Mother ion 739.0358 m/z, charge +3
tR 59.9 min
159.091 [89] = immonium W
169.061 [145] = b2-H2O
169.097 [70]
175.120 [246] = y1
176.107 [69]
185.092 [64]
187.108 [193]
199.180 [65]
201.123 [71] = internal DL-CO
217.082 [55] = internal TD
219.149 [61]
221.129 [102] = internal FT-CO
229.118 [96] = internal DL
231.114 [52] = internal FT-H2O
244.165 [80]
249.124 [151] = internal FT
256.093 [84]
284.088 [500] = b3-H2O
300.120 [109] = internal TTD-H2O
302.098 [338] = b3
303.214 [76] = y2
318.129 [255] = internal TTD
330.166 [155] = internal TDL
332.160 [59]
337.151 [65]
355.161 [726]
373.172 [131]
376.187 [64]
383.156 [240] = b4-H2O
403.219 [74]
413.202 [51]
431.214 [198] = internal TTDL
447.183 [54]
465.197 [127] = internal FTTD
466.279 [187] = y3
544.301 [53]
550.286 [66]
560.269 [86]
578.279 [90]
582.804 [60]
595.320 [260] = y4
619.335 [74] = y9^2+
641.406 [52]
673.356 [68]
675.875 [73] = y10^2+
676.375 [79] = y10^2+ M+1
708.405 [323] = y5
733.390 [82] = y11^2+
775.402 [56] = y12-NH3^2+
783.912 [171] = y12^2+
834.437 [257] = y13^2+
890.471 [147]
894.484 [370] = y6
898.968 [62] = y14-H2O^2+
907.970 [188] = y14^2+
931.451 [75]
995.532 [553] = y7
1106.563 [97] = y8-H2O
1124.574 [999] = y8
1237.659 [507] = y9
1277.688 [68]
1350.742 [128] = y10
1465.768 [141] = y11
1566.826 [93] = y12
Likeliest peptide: EGDVFTTDLIETWLEYKR [very strong, 99%]
Modified residues: none; Molecular formula: C101H151N23O33; Calculated mass: 2214.0845 Da; Error: +0.5 ppm; Intensity explained: 74%; Bonds covered: 15 of 17; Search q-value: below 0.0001; Protein's organism: Frankia alni; Residues whose order the peaks leave open: E1-D3

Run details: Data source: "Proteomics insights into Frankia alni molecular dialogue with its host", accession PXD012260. The sample was prepared from Frankia alni ACN14a. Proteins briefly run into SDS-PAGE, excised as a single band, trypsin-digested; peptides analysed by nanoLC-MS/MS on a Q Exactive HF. Sample details: strain: ACN14a. Enzymatic digestion was performed using trypsin.